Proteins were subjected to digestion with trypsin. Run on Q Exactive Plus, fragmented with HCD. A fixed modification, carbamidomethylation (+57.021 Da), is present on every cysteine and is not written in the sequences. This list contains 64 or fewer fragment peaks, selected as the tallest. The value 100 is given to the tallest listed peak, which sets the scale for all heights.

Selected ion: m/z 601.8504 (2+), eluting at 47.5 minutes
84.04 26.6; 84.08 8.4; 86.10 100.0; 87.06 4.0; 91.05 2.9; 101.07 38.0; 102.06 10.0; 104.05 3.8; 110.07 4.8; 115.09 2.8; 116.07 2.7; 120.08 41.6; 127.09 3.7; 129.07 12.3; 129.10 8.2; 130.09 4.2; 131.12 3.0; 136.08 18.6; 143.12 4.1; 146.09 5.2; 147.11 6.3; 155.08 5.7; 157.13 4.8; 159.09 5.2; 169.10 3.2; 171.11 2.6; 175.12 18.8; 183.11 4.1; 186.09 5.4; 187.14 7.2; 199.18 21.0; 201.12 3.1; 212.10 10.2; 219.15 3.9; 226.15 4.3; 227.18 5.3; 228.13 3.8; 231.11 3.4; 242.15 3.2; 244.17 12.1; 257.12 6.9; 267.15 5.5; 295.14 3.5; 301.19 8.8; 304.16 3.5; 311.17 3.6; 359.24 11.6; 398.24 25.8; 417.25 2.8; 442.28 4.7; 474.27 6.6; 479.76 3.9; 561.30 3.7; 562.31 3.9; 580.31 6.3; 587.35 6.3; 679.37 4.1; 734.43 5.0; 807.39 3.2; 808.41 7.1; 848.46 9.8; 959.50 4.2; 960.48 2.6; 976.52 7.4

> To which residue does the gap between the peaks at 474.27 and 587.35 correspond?
That is a gap of 113.08, so it matches leucine or isoleucine (L/I) (residue mass 113.08).

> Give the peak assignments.
175.12 = y1, 359.24 = y3, 474.27 = y4, 587.35 = y5, 734.43 = y6, 848.46 = y7, 976.52 = y8, 227.18 = b2, 959.50 = y8-17, 479.76 = y8-18^2+, 199.18 = a2, 242.15 = int. LQ, 84.04 = Imm-Q-17, 86.10 = Imm-L/I, 87.06 = Imm-N, 101.07 = Imm-Q, 120.08 = Imm-F

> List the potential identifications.
ILQNFLDLAR (99%)

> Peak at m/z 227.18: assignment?
That's b2 at m/z 227.18, in other words the first 2 residues (IL), charge 1+.

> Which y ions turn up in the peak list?
y1, y3, y4, y5, y6, y7 and y8.